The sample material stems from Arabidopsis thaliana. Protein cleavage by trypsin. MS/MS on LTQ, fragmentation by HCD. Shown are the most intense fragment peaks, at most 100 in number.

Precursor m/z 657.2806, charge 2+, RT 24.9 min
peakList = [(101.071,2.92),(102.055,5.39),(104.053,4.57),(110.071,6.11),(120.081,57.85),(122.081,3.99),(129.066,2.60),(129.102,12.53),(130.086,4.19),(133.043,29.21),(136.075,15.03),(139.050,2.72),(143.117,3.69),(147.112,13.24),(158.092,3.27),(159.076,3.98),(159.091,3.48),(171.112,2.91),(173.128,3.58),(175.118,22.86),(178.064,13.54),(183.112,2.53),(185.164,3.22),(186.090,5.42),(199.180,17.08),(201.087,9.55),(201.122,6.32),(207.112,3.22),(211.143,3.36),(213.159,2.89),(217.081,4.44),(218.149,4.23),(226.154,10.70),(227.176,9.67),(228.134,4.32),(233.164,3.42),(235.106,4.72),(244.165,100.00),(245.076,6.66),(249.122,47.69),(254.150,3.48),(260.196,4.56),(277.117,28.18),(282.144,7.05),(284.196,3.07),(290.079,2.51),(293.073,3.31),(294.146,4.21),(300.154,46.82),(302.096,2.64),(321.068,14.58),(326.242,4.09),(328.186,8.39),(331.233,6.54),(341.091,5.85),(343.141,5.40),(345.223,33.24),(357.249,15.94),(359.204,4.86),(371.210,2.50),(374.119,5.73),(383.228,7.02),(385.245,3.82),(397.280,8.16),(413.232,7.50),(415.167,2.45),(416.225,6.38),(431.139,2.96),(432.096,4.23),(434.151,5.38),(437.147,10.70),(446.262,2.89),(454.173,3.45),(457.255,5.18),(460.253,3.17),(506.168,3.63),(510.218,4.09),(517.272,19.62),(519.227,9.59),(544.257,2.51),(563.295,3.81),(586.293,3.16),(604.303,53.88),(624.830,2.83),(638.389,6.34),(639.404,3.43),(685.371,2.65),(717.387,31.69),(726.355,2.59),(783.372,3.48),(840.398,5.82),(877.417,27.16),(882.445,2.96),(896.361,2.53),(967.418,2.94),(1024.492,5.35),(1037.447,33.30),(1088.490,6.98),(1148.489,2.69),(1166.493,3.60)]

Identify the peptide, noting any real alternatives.
FEC[Carbamidomethyl]C[Carbamidomethyl]LSGDGLR, probability 90%

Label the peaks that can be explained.
mz,ion
175.12,y_1
345.22,y_3
460.25,y_4
517.27,y_5
604.30,y_6
717.39,y_7
877.42,y_8
1037.45,y_9
519.23,y_9++
1166.49,y_10
277.12,b_2
437.15,b_3
158.09,y_1-NH3
586.29,y_6-H2O
294.15,y_6-NH3++
510.22,y_9-H2O++
1148.49,y_10-H2O
249.12,a_2
143.12,internal GL-CO
171.11,internal GL
173.13,internal LS-CO
183.11,internal LS-H2O
201.12,internal LS
290.08,internal EC[Carbamidomethyl]
293.07,internal C[Carbamidomethyl]C[Carbamidomethyl]-CO
321.07,internal C[Carbamidomethyl]C[Carbamidomethyl]
434.15,internal C[Carbamidomethyl]C[Carbamidomethyl]L
102.06,imm E
120.08,imm F
133.04,imm C(cam)